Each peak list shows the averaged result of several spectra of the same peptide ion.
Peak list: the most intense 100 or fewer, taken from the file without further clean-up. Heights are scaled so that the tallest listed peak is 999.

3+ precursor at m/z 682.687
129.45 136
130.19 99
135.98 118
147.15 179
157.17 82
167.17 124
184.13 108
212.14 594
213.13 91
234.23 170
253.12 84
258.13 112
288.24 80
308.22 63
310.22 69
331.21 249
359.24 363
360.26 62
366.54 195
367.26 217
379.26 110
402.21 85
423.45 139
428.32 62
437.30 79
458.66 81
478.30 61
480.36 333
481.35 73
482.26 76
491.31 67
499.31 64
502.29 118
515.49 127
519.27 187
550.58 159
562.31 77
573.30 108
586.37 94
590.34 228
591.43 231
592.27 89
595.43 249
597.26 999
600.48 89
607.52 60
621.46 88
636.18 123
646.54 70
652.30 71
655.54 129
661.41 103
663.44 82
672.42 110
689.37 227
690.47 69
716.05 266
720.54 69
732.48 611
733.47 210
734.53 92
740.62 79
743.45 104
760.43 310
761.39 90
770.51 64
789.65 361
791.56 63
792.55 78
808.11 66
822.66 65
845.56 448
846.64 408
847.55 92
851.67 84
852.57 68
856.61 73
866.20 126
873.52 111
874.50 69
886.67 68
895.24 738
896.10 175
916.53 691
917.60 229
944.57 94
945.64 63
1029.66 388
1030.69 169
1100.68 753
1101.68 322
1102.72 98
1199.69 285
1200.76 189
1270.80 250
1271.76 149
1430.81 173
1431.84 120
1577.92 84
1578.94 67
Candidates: {"SGIPNFC[+57.0215]AVALALHDLGYK": "near certain, 99%"}
PTMs: carbamidomethylation on C7
Formula: C93H144N24O26S
Matched intensity: 54%
Bond coverage: 15 of 18
Residues the ladder does not order: S1-I3, P4-N5
Annotated peaks: 130.19 y1-NH3, 147.15 y1, 184.13 y3²⁺, 258.13 b3, 310.22 y2, 367.26 y3, 423.45 y7²⁺, 480.36 y4, 481.35 y4 13C, 515.49 y9²⁺, 595.43 y5, 597.26 y16³⁺, 600.48 y11²⁺, 636.18 y12²⁺, 716.05 y13²⁺, 732.48 y6, 733.47 y6 13C, 789.65 y14²⁺, 845.56 y7, 895.24 y16²⁺, 916.53 y8, 917.60 y8 13C, 1029.66 y9, 1030.69 y9 13C, 1100.68 y10, 1101.68 y10 13C, 1199.69 y11, 1200.76 y11 13C, 1270.80 y12, 1271.76 y12 13C, 1430.81 y13, 1431.84 y13 13C, 1577.92 y14, 1578.94 y14 13C

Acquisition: Sample species: Zea mays. Method used for fragmentation: HCD. Fragment tolerance: 0.5 m/z.